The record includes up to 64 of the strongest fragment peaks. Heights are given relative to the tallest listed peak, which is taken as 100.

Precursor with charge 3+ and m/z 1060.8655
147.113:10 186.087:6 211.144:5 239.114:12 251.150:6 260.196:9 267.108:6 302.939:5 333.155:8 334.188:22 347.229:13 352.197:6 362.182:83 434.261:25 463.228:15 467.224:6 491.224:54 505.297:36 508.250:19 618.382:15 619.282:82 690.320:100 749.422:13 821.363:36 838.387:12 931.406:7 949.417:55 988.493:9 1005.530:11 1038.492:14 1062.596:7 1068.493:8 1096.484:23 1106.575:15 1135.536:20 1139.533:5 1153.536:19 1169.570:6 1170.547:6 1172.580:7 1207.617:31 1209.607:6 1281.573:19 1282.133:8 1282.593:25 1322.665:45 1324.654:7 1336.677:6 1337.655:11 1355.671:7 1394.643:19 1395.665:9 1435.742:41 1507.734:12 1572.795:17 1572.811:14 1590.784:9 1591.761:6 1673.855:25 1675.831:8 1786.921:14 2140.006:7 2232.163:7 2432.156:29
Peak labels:
mz,ion
147.113,y_1 +K
260.196,y_2 +L
347.229,y_3 +S
434.261,y_4 +S
505.297,y_5 +A
618.382,y_6 +I
749.422,y_7 +M
1005.530,y_9 +QQ
1106.575,y_10 +T
1322.665,y_12 +DT
1435.742,y_13 +L
1572.811,y_14 +H
1673.855,y_15 +T
1786.921,y_16 +L
2232.163,y_20
362.182,b_3 +(pyro)-QLH
491.224,b_4 +E
619.282,b_5 +Q
690.320,b_6 +A
821.363,b_7 +M
949.417,b_8 +Q
1096.484,b_9 +F
1281.573,b_11 +GQ
1394.643,b_12 +L
1507.734,b_13 +L
2432.156,b_21
1336.677,y_24-H2O^2
931.406,b_8-H2O
1590.784,b_14-H2O
1591.761,b_14-NH3
334.188,a_3
463.228,a_4
1068.493,a_9
186.087,int GQ
239.114,int TH
251.150,int LH
267.108,int HE
333.155,int QFG
352.197,int LTH
467.224,int THLD
508.250,int LHEQ
Best hit: (pyro)-QLHEQAMQFGQLLTHLDTTQQMIASSLK - very high
Mods: cyclisation to pyroglutamate on the N-terminus; Elemental formula: C138H222N38O44S2; Monoisotopic mass: 3179.5744 Da; Matched intensity: 79%; Cleavages seen: 22 of 27; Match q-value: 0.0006; Protein: Dynactin subunit 2 (Dctn2, A0A9J7F1K3); Organism: Cricetulus griseus; Neutral mass: 3179.575 Da; Residues the ladder does not order: Q1-H3, G10-Q11, D17-T18

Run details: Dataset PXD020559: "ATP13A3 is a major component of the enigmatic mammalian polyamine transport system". The sample was prepared from Cricetulus griseus. Conditions of this sample: strain: CHO cells; material: cells; extract: membrane fraction. Digest: trypsin. Instrument used: Q Exactive HF. Note that fragments of known charge are reported as if singly charged.